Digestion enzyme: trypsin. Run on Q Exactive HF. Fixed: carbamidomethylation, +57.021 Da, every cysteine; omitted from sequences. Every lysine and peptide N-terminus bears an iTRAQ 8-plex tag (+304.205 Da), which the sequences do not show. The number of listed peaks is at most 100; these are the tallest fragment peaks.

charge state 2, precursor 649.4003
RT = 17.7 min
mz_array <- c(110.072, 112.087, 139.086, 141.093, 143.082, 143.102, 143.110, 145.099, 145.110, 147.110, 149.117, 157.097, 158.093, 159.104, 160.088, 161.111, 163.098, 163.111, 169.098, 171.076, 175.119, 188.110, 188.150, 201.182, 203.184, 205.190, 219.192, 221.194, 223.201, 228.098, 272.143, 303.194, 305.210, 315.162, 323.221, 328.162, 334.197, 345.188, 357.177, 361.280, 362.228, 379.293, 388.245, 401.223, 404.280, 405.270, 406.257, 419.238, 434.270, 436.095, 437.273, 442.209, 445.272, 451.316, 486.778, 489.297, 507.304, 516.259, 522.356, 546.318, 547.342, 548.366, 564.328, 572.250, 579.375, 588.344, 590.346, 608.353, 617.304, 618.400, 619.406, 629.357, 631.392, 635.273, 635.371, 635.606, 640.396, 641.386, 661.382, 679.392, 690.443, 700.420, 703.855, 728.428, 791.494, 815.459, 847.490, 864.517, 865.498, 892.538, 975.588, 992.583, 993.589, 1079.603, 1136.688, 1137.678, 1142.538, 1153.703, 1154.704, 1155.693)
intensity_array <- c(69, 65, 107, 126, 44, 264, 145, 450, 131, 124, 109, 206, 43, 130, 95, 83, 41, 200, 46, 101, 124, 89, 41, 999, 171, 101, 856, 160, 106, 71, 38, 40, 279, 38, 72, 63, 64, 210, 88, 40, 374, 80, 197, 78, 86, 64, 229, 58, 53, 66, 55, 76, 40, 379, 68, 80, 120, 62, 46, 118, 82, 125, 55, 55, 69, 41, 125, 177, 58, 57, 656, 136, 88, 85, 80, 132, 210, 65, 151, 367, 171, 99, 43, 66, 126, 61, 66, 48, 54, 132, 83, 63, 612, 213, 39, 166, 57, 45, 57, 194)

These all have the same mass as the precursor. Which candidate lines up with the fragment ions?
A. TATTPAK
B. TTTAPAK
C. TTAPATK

Candidate B.

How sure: 0.99
Annotated peaks: 619.406 y3, 451.316 y1, 679.392 b4, 305.210 intact tag, 406.257 b1, 640.396 precursor-H2O 2+, 608.353 b3, 690.443 y4, 661.382 b4-H2O, 892.538 y6, 791.494 y5, 590.346 b3-H2O, 507.304 b2, 489.297 b2-H2O, 847.490 b6, 522.356 y2